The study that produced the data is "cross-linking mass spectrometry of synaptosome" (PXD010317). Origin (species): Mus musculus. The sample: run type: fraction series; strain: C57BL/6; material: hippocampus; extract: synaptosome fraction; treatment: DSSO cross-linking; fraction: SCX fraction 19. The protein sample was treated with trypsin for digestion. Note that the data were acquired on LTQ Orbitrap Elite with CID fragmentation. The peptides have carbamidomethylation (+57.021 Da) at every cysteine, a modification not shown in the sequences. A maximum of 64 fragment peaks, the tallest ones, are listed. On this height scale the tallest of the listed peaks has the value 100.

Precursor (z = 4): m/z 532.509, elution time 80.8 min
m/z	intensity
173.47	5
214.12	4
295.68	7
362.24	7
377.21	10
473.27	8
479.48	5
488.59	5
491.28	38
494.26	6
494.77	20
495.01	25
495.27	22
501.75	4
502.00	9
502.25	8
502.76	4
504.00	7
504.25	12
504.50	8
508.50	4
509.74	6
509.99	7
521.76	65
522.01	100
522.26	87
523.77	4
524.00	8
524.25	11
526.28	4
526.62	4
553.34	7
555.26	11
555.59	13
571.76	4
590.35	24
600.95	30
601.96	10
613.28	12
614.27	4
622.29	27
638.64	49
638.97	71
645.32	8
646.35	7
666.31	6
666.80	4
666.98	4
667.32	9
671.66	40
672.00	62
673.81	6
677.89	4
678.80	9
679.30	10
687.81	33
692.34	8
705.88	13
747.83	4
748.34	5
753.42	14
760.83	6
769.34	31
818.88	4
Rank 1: (carb)-AVIHYRDDETMYVESKK
Match confidence: 0.65
Lower-ranked matches: something unlisted (confidence 0.35)
Peak assignments:
  362.24 y3+
  491.28 y4+
  590.35 y5+
  295.68 y5++
  753.42 y6+
  377.21 y6++
  555.26 y13+++
  600.95 y14+++
  638.64 y15+++
  671.66 y16+++
  504.00 y16++++
  214.12 b2+
  571.76 b9++
  622.29 b10++
  687.81 b11++
  769.34 b12++
  473.27 y4-H2O+
  613.28 b10-H2O++
  678.80 b11-H2O++
  679.30 b11-NH3++
  760.83 b12-NH3++
  504.25 y16++++ 13C
  504.50 y16++++ 13C2
  555.59 y13+++ 13C
  638.97 y15+++ 13C
  672.00 y16+++ 13C